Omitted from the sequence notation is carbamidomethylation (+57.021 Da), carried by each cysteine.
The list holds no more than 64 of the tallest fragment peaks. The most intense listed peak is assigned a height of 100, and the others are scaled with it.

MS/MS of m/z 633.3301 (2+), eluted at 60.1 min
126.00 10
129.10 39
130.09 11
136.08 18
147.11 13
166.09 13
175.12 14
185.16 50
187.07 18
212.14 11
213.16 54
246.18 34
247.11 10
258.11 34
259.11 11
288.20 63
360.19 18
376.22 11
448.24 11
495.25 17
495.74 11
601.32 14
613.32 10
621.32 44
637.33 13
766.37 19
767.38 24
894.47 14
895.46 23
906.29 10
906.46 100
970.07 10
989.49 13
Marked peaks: y1 147.11, y2 246.18, y5 621.32, y8 906.46, b2 213.16, b3 360.19, y1-H2O 129.10, y1-NH3 130.09, y9-CH4SO 989.49, a2 185.16, VM(ox) internal 247.11, immonium Y 136.08
Top candidate: IVM(ox)PSTPYDVK 90%
PTMs: oxidation on M3; Formula: C57H92N12O18S; Monoisotopic mass: 1264.6373 Da; Bonds covered: 5 of 10; Measured neutral mass: 1264.646 Da; Order not shown by the fragments: I1-V2, P4-T6, P7-D9

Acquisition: The sample originates from Bacillus atrophaeus ATCC 9372. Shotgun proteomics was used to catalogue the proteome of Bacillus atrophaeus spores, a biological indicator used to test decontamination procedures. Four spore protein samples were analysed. Experimental condition: strain: ATCC 9372; material: spores; extract: SDS-PAGE single band, trypsin digest. Protein cleavage by trypsin. Acquisition was done on Q Exactive HF.